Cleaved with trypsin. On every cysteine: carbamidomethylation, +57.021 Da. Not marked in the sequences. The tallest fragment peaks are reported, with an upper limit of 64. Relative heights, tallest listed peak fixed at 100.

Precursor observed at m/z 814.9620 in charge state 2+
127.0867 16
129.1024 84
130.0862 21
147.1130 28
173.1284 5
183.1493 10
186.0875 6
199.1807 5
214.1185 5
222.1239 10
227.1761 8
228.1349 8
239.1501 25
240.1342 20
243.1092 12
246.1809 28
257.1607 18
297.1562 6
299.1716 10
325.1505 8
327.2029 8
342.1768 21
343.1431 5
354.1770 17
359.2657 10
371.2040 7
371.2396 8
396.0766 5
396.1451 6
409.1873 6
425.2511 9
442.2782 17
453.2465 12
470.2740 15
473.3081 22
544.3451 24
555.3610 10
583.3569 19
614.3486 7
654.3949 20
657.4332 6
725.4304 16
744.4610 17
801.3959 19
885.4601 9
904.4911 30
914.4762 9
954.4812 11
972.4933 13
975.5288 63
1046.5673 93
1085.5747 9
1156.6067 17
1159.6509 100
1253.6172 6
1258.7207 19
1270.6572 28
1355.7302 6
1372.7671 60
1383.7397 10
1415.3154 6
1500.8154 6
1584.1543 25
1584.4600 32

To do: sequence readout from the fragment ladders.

Neutral mass 1627.909 Da (precursor m/z 814.9620, 2+).

The y-ion series, read from the C-terminus, with a start of 19.018 (water plus a proton):
y1 147.1130: +128.0952 = K
y2 246.1809: +99.0679 = V
y3 359.2657: +113.0848 = L/I
y4 473.3081: +114.0424 = N
y5 544.3451: +71.0370 = A
y6 657.4332: +113.0881 = L/I
y7 744.4610: +87.0278 = S
y8 904.4911: +160.0301 = C(+57.02)
y9 975.5288: +71.0377 = A
y10 1046.5673: +71.0385 = A
y11 1159.6509: +113.0836 = L/I
y12 1258.7207: +99.0698 = V
y13 1372.7671: +114.0464 = N
y14 1500.8154: +128.0483 = Q
Taking the last y ion from MH+ leaves 128.10 = K

b ladder from the N-terminus, baseline proton = 1.007:
b2 257.1607: +256.1534 = a gap consistent with K + Q
b3 371.2040: +114.0433 = N
b4 470.2740: +99.0700 = V
b5 583.3569: +113.0829 = L/I
b6 654.3949: +71.0380 = A
b7 725.4304: +71.0355 = A
b8 885.4601: +160.0297 = C(+57.02)
b9 972.4933: +87.0332 = S
b10 1085.5747: +113.0814 = L/I
b11 1156.6067: +71.0320 = A
b12 1270.6572: +114.0505 = N
b13 1383.7397: +113.0825 = L/I
Between the last b ion and the whole peptide (MH+ - H2O): 227.17 = a gap consistent with K + V

The peptide KQNVLAACSIANIVK is the match, with a theoretical mass of 1627.908 Da. The ladders do not distinguish L from I.

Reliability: very strong
Fragment assignments: y(1) (147.11), y(2) (246.18), y(3) (359.27), y(4) (473.31), y(5) (544.35), y(6) (657.43), y(7) (744.46), y(8) (904.49), y(9) (975.53), y(10) (1046.57), y(11) (1159.65), y(12) (1258.72), y(13) (1372.77), y(14) (1500.82), b(2) (257.16), b(3) (371.20), b(4) (470.27), b(5) (583.36), b(6) (654.39), b(7) (725.43), b(8) (885.46), b(9) (972.49), b(10) (1085.57), b(11) (1156.61), b(12) (1270.66), b(13) (1383.74), y(1)-H2O (129.10), y(1)-NH3 (130.09), y(13)-NH3 (1355.73), b(2)-H2O (239.15), b(2)-NH3 (240.13), b(3)-NH3 (354.18), b(4)-NH3 (453.25), b(9)-H2O (954.48), a(4) (442.28), a(5) (555.36), int. AN (186.09), int. NV (214.12), int. NI (228.13), int. QN (243.11), int. IAN (299.17), int. NVL (327.20), int. QNV (342.18)